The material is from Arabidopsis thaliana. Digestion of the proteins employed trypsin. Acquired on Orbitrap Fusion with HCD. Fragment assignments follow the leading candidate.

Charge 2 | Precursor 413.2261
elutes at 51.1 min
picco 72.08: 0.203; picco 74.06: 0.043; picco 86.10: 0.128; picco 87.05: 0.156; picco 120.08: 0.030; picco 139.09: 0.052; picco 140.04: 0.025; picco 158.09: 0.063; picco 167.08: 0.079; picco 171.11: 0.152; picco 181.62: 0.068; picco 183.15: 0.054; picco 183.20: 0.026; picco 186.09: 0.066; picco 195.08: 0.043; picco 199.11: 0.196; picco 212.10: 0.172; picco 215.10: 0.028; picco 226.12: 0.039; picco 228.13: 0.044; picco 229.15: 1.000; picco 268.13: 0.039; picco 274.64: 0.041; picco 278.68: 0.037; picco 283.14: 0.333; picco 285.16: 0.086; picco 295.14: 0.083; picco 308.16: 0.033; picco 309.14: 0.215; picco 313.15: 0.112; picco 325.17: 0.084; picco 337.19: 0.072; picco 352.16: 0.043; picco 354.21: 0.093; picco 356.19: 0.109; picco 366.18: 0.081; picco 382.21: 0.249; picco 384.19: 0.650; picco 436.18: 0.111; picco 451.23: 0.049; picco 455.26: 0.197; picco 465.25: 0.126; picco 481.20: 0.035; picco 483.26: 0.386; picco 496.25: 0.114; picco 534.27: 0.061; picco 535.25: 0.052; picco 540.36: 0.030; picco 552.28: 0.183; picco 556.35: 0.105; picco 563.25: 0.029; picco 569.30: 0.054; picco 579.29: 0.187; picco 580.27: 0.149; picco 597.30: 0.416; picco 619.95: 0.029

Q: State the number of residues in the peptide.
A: Peptide length = 8 residues.

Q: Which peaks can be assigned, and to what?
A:
229.15  y2
199.11  b2
313.15  b3
384.19  b4
483.26  b5
597.30  b6
295.14  b3-18
366.18  b4-18
465.25  b5-18
579.29  b6-18
580.27  b6-17
74.06  a1
171.11  a2
285.16  a3
356.19  a4
455.26  a5
569.30  a6
158.09  internal NA-28
186.09  internal NA
212.10  internal PN
283.14  internal PNA
382.21  internal PNAV
496.25  internal PNAVN
72.08  imm(V)
86.10  imm(L/I)
87.05  imm(N)

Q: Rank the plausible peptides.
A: TPNAVNPL, 0.95

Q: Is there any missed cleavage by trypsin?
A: Zero.

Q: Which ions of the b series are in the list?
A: b2, b3, b4, b5 and b6.